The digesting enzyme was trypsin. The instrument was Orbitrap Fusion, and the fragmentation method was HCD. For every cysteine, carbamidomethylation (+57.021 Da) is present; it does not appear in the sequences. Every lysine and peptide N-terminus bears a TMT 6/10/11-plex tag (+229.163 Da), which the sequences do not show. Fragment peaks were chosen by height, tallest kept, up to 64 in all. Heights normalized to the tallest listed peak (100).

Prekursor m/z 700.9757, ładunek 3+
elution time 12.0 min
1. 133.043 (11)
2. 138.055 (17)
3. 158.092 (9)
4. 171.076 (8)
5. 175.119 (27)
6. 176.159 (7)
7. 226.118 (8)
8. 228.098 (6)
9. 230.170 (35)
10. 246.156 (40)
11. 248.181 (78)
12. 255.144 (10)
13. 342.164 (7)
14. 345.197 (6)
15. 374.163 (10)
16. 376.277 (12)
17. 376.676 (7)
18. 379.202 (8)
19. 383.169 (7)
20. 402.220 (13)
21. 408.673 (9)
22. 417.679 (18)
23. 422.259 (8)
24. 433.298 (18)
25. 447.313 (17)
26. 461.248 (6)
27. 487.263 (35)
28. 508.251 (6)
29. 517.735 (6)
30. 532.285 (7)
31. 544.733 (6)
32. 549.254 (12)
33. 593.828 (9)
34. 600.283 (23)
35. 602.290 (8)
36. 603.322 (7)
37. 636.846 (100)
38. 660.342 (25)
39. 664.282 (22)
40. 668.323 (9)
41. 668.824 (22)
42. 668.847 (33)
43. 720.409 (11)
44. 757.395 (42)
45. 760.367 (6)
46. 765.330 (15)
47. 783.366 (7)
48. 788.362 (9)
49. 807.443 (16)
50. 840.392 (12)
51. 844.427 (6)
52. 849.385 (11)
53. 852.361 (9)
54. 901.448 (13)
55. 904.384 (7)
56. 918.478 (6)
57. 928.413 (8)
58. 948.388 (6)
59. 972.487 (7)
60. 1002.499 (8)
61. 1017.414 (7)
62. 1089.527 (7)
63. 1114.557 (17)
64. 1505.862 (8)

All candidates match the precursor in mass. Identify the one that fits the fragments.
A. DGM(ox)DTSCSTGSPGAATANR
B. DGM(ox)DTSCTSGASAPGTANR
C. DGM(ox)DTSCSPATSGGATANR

A, which is DGM(ox)DTSCSTGSPGAATANR.

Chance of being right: 99%
Matched peaks:
ion	m/z
imm C(cam)	133.043
y1-NH3	158.092
y1	175.119
PGA internal	226.118
tag ion	230.170
b1	345.197
y8^2+	379.202
b2	402.220
y4	461.248
y5	532.285
b3	549.254
b4-CH4SO	600.283
y6	603.322
y7	660.342
b4	664.282
y8	757.395
b5	765.330
b6-CH4SO	788.362
y9	844.427
b6	852.361
y10	901.448
b7-CH4SO	948.388
y11	1002.499
y12	1089.527